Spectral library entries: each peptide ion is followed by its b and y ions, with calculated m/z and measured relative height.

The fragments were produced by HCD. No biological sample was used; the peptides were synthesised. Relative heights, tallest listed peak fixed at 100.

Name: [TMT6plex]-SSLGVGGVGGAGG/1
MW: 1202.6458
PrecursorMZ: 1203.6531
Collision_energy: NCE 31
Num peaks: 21
261.12 1 y4+
317.20 22 b1+
318.14 6 y5+
404.23 38 b2+
417.21 3 y6+
474.23 3 y7+
517.32 53 b3+
531.25 8 y8+
574.34 96 b4+
630.32 3 y9+
673.41 100 b5+
687.34 7 y10+
730.43 44 b6+
787.45 76 b7+
800.43 4 y11+
886.52 64 b8+
887.46 3 y12+
943.54 28 b9+
1000.56 29 b10+
1071.60 28 b11+
1128.62 9 b12+

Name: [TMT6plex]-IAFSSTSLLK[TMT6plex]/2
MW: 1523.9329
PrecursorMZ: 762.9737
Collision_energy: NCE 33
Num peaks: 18
343.25 100 b1+
376.28 87 y1+
414.29 79 b2+
489.36 44 y2+
561.36 53 b3+
602.44 20 y3+
648.39 30 b4+
689.48 29 y4+
735.42 22 b5+
790.52 24 y5+
836.47 18 b6+
877.56 33 y6+
923.50 30 b7+
964.59 55 y7+
1036.59 31 b8+
1111.66 50 y8+
1149.67 35 b9+
1182.69 92 y9+

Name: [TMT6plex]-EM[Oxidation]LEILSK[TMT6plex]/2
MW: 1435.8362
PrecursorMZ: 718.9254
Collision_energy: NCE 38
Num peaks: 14
359.21 100 b1+
376.28 68 y1+
463.31 98 y2+
506.25 23 b2+
576.39 79 y3+
619.33 9 b3+
689.48 54 y4+
748.37 27 b4+
818.52 32 y5+
861.46 15 b5+
931.60 22 y6+
974.54 7 b6+
1061.58 4 b7+
1078.64 4 y7+

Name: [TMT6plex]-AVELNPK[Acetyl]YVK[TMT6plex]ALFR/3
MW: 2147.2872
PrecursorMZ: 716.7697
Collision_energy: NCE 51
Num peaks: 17
175.12 34 y1+
301.21 87 b1+
322.19 8 y2+
400.28 58 b2+
435.27 5 y3+
506.31 8 y4+
529.32 100 b3+
642.40 25 b4+
648.41 1 y8++
696.93 1 y9++
756.45 19 b5+
853.50 2 b6+
863.57 2 y5+
962.63 2 y6+
1125.70 4 y7+
1295.80 1 y8+
1392.86 3 y9+

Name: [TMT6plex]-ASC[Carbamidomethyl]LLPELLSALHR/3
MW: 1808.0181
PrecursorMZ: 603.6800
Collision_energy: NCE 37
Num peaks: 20
175.12 14 y1+
292.17 2 y5++
301.21 3 b1+
312.18 6 y2+
348.71 1 y6++
388.24 5 b2+
425.26 7 y3+
496.30 10 y4+
518.30 12 y9++
548.27 77 b3+
583.33 42 y5+
661.35 100 b4+
696.42 34 y6+
774.44 57 b5+
809.50 30 y7+
938.54 16 y8+
1000.53 13 b7+
1035.59 84 y9+
1113.62 2 b8+
1148.68 2 y10+

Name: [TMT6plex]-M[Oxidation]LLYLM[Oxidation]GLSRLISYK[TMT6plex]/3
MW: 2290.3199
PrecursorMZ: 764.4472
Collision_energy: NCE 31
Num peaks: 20
376.28 75 y1+
377.21 50 b1+
490.29 12 b2+
504.82 25 y6++
539.34 38 y2+
548.34 12 y7++
603.37 38 b3+
626.37 100 y3+
633.39 25 y9++
739.46 75 y4+
763.45 25 y11++
766.44 25 b4+
833.49 12 b12++
844.98 50 y12++
852.54 62 y5+
879.52 25 b5+
901.53 38 y13++
958.07 50 y14++
1026.56 12 b6+
1083.58 12 b7+

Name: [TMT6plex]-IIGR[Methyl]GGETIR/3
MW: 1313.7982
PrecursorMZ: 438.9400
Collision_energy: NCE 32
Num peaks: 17
175.12 73 y1+
288.20 6 y2+
342.24 12 b4++
343.25 23 b1+
389.25 21 y3+
399.26 4 b6++
430.24 6 y8++
456.34 17 b2+
463.78 49 b7++
486.78 28 y9++
513.36 22 b3+
514.31 100 b8++
518.29 6 y4+
570.85 40 b9++
575.31 14 y5+
632.34 45 y6+
1027.61 7 b8+

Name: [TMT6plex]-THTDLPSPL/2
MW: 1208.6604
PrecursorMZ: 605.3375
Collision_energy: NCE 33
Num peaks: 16
229.15 100 y2+
316.19 5 y3+
331.22 2 b1+
342.68 23 b4++
399.22 25 b5++
413.24 10 y4+
447.75 13 b6++
468.28 4 b2+
491.26 7 b7++
526.32 2 y5+
539.79 2 b8++
569.32 3 b3+
684.35 36 b4+
797.44 39 b5+
894.49 3 b6+
981.52 21 b7+

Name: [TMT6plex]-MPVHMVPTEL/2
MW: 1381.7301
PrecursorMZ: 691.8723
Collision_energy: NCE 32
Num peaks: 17
132.10 4 y1+
261.14 10 y2+
361.21 16 b1+
362.19 12 y3+
413.22 84 b5++
458.26 1 b2+
459.24 100 y4+
462.75 53 b6++
511.28 4 b7++
557.33 35 b3+
558.31 9 y5+
561.80 3 b8++
626.33 9 b9++
694.39 44 b4+
825.43 79 b5+
826.41 22 y7+
924.50 99 b6+

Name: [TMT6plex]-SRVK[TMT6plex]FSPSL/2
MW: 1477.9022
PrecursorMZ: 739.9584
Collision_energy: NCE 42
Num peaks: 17
132.10 5 y1+
219.13 40 y2+
316.19 72 y3+
317.20 41 b1+
403.22 15 y4+
465.32 45 b4++
473.30 100 b2+
538.85 51 b5++
572.37 69 b3+
581.86 14 y8++
582.37 58 b6++
630.90 15 b7++
674.41 72 b8++
907.55 25 y6+
1006.61 24 y7+
1162.71 18 y8+
1163.73 18 b6+

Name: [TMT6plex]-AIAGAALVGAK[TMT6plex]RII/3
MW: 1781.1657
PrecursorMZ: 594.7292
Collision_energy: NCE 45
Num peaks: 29
245.19 3 y2+
301.21 100 b1+
401.29 6 y3+
414.29 43 b2+
415.29 9 y5++
443.81 6 y6++
485.33 19 b3+
493.34 6 y7++
542.35 37 b4+
549.88 3 y8++
613.39 54 b5+
620.92 1 y10++
649.43 6 y11++
684.42 60 b6+
684.95 16 y12++
691.45 4 b11++
741.49 11 y13++
769.50 3 b12++
797.51 17 b7+
829.58 3 y5+
886.60 14 y6+
896.58 3 b8+
953.60 1 b9+
985.67 10 y7+
1098.76 6 y8+
1169.79 4 y9+
1240.83 1 y10+
1297.85 4 y11+
1368.89 1 y12+

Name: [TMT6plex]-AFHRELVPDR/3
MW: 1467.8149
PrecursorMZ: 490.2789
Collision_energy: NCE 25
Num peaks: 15
175.12 49 y1+
301.21 1 b1+
371.22 8 b4++
387.20 3 y3+
435.74 4 b5++
442.75 1 y7++
448.28 2 b2+
486.27 3 y4+
492.28 3 b6++
511.28 2 y8++
541.82 17 b7++
585.33 2 b3+
599.35 5 y5+
647.86 100 b9++
728.39 7 y6+

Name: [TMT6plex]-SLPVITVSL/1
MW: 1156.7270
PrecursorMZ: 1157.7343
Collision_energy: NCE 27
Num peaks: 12
317.20 12 b1+
419.25 1 y4+
430.29 86 b2+
527.34 5 b3+
532.33 2 y5+
626.41 67 b4+
728.46 24 y7+
739.49 100 b5+
840.54 67 b6+
841.54 6 y8+
939.61 91 b7+
1026.64 39 b8+